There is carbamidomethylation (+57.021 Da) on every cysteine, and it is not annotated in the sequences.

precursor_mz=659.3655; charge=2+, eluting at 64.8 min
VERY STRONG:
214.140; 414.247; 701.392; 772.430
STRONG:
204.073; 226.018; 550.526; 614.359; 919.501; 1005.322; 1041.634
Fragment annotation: y4 (414.25), y5 (614.36), y6 (701.39), y7 (772.43), y8 (919.50)
Ranked matches:
* GIVEFASK(+72.02)PAAR, low, 40%

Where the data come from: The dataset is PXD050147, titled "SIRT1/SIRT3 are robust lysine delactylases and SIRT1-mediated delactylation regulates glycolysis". The biological source of the sample is Homo sapiens. Sample conditions: strain: HepG2; material: cells; health: hepatoblastoma; genotype: SIRT1 knockout; extract: lysine lactylation peptide enrichment (pan anti-Kla). Proteins were cut into peptides with trypsin. The instrument was Q Exactive HF, and the fragmentation method was HCD.